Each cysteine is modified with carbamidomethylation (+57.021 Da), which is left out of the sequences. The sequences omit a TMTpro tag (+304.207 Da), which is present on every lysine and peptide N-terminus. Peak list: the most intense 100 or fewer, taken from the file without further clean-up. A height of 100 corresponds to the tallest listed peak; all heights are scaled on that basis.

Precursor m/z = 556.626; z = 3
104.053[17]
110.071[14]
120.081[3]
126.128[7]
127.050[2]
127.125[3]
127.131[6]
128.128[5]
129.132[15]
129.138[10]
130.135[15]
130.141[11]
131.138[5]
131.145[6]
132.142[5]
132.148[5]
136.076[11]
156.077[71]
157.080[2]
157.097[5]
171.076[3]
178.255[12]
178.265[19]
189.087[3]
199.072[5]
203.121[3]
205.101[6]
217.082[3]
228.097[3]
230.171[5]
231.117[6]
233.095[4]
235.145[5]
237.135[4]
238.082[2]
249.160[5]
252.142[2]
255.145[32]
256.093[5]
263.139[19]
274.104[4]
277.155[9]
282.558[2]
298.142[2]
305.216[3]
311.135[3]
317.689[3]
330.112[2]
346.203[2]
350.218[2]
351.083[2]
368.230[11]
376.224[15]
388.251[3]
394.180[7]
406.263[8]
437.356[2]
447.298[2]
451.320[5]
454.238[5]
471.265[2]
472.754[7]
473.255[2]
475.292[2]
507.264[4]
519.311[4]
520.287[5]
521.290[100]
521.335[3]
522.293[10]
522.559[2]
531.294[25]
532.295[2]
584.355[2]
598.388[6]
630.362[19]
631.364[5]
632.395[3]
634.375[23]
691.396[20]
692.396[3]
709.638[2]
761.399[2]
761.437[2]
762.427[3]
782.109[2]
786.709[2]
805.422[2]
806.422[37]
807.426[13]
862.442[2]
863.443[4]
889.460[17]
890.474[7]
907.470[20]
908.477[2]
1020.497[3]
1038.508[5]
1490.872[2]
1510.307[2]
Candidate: TDIGDTMVYLVH, 0.99
Modified residues: only the fixed ones
Monoisotopic mass: 1666.8561 Da
Explained intensity: 81%
Measured neutral mass: 1666.856 Da
Residues the ladder does not order: none
Explained peaks: {"104.053": "M immonium", "110.071": "H immonium", "126.128": "reporter ion", "127.125": "reporter ion", "127.131": "reporter ion", "128.128": "reporter ion", "129.132": "reporter ion", "129.138": "reporter ion", "130.135": "reporter ion", "130.141": "reporter ion", "131.138": "reporter ion", "131.145": "reporter ion", "132.142": "reporter ion", "132.148": "reporter ion", "136.076": "Y immonium", "156.077": "y1+", "157.080": "y1+ M+1", "189.087": "int(DT-CO)", "199.072": "int(DT-H2O)", "203.121": "int(MV-CO)", "205.101": "int(TM-CO)", "217.082": "int(DT)", "231.117": "int(MV)", "233.095": "int(TM)", "235.145": "int(VY-CO)", "237.135": "y2-H2O+", "249.160": "int(YL-CO)", "255.145": "y2+", "256.093": "int(GDT-H2O)", "263.139": "int(VY)", "274.104": "int(GDT)", "277.155": "int(YL)", "305.216": "tag ion", "350.218": "y3-H2O+", "368.230": "y3+", "376.224": "int(VYL)", "394.180": "int(MVY)", "406.263": "b1+", "475.292": "int(VYLV)", "507.264": "int(MVYL)", "521.290": "b2+", "522.293": "b2+ M+1", "531.294": "y4+", "532.295": "y4+ M+1", "630.362": "y5+", "631.364": "y5+ M+1", "634.375": "b3+", "691.396": "b4+", "692.396": "b4+ M+1", "761.399": "y6+", "806.422": "b5+", "807.426": "b5+ M+1", "862.442": "y7+", "889.460": "b6-H2O+", "907.470": "b6+", "908.477": "b6+ M+1", "1020.497": "b7-H2O+", "1038.508": "b7+"}

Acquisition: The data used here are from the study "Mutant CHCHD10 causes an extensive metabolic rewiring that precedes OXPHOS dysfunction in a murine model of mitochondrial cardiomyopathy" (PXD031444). Sampled organism(s): Mus musculus. Experimental condition: material: heart. Proteins were proteolysed with trypsin. The spectra come from Orbitrap Fusion Lumos, and fragmentation was by HCD.